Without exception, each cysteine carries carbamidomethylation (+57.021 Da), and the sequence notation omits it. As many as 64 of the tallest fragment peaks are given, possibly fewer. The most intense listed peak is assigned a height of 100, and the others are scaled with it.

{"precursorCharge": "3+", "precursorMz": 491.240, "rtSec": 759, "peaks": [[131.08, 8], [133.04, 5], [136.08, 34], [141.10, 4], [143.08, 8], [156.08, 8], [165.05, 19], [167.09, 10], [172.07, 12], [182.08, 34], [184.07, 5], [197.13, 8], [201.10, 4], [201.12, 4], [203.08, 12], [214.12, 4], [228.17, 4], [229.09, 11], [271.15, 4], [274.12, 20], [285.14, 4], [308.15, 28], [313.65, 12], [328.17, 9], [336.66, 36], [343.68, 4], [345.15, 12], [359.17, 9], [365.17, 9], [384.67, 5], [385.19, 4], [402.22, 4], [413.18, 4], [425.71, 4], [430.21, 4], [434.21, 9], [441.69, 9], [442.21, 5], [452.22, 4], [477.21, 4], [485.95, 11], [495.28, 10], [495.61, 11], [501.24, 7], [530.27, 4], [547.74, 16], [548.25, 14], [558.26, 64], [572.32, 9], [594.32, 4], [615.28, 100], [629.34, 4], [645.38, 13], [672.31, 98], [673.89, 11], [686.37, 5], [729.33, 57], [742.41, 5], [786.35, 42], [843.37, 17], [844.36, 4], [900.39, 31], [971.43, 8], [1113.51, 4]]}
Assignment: VKMAAAGGGGGGGRYY
Probability correct: 0.99
Mods: none; Calculated monoisotopic mass: 1470.7038 Da; From protein: Heterogeneous nuclear ribonucleoprotein L (Hnrnpl, Q8R081); Protein positions: 33-48; Protein's organism: Mus musculus; Precursor neutral mass: 1470.698 Da; Stretches of unproven order: V1-K2, R14-Y15
Fragment matches: 136.08: immonium Y, 143.08: internal-AA, 172.07: internal-GGG, 182.08: y1, 203.08: internal-MA, 214.12: internal-AAA, 228.17: b2, 229.09: internal-GGGG, 271.15: internal-GGR, 274.12: internal-MAA, 308.15: y5++, 328.17: internal-GGGR, 336.66: y6++, 343.68: b8++, 365.17: y7++, 402.22: internal-KMAA, 434.21: internal-GGRY, 501.24: y3, 558.26: y4, 572.32: b6, 615.28: y5, 629.34: b7, 672.31: y6, 686.37: b8, 729.33: y7, 786.35: y8, 843.37: y9, 900.39: y10, 971.43: y11, 1113.51: y13

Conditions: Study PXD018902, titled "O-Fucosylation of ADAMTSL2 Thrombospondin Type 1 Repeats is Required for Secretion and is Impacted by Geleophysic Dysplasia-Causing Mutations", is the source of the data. Sample: Mus musculus. The sample: strain: HEK293T (expression host); material: purified recombinant ADAMTSL2-Myc-6xHis protein. The digesting enzyme was chymotrypsin. Precursors were fragmented using HCD; instrument: Q Exactive.